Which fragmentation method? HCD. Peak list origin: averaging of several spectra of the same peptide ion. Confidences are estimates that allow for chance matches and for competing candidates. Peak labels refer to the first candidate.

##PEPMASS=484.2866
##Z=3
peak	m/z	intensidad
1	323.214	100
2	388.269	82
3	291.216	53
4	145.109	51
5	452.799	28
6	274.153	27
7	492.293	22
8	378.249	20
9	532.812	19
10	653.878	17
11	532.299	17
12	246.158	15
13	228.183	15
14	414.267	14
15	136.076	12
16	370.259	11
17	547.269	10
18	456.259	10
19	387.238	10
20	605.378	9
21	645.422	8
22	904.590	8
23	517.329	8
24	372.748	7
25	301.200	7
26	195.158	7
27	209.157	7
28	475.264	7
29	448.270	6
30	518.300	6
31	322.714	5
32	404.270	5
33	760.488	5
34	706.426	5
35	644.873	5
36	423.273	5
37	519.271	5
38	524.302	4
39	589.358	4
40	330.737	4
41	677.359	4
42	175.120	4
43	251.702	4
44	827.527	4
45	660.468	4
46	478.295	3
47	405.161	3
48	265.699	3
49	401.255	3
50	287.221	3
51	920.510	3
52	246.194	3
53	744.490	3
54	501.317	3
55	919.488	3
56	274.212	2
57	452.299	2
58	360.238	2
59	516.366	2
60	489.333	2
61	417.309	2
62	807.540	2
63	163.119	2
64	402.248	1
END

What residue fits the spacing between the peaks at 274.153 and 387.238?
That is a gap of 113.085, so it matches leucine or isoleucine (L/I) (residue mass 113.084).

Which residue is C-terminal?
Lysine, K.

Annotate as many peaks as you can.
intact tag = 145.109, a1+ = 246.158, b1+ = 274.153, y1+ = 291.216, y3++ = 330.737, y2-H2O+ = 370.259, b2+ = 387.238, y2+ = 388.269, y4++ = 404.270, internal C(+57.02)PF = 405.161, y5++ = 452.799, internal PFK(+144.10) = 517.329, a3+ = 519.271, y6-NH3++ = 524.302, b6++ = 532.299, y6++ = 532.812, b3+ = 547.269, y7++ = 589.358, y3+ = 660.468, internal C(+57.02)PFK(+144.10) = 677.359, y4+ = 807.540, y5+ = 904.590

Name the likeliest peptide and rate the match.
(+144.10)-EIC(+57.02)PFK(+144.10)PK(+144.10), firm

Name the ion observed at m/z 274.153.
What appears at m/z 274.153 is b1+, namely the first residue (E), charge 1+.

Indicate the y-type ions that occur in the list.
y1, y2, y3, y4, y5, y6 and y7.

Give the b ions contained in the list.
b1, b2, b3 and b6.